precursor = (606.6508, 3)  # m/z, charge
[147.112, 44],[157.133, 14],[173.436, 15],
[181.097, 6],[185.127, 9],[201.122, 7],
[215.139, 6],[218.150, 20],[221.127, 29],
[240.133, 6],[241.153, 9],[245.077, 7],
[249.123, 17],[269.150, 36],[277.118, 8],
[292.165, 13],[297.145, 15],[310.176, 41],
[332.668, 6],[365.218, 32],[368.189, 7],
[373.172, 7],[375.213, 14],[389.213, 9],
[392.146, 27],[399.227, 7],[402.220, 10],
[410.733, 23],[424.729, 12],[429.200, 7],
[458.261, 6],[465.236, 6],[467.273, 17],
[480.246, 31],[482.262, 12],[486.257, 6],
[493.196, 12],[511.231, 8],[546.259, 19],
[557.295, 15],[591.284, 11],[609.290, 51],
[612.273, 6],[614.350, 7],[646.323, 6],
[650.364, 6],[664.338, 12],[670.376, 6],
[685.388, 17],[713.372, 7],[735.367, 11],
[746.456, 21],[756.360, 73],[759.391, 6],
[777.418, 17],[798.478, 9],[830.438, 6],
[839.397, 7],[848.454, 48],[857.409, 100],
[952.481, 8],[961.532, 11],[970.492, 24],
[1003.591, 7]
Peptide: YKKEDLALTFEDFAK (confident)
Monoisotopic mass: 1816.9247 Da
Share of listed intensity explained: 66%
Backbone bonds with an ion: 11 of 14
Protein: ABC transporter, solute-binding protein (HMPREF0397_0121, D5RA86)
Taxon: Fusobacterium nucleatum
Neutral mass: 1816.931 Da
Peak annotations: y1 at 147.112, int LA-CO at 157.133, int LA at 185.127, y2-NH3 at 201.122, int LT at 215.139, y2 at 218.150, int TF-CO at 221.127, int ED at 245.077, int TF at 249.123, int FE at 277.118, b2 at 292.165, b5++ at 332.668, y3 at 365.218, int KED at 373.172, b6++ at 389.213, int FED at 392.146, b7++ at 424.729, y7++ at 429.200, y4 at 480.246, int KEDL at 486.257, int TFED at 493.196, y5-H2O at 591.284, y5 at 609.290, b5-H2O at 646.323, b5 at 664.338, y6 at 756.360, b6-H2O at 759.391, b6 at 777.418, b7-H2O at 830.438, y7-H2O at 839.397, b7 at 848.454, y7 at 857.409, y8-H2O at 952.481, b8 at 961.532, y8 at 970.492

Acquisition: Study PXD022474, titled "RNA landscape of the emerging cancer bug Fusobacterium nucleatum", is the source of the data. The sample derives from Fusobacterium nucleatum subsp. nucleatum ATCC 23726. Proteins alkylated, acetone precipitated and trypsin digested; peptides desalted and analysed by nano LC-MS/MS on an Orbitrap Fusion with PicoView ion source. Sample details: strain: ATCC 23726. Proteolytic enzyme: trypsin. The measurements used Orbitrap Fusion as the mass spectrometer and HCD for fragmentation.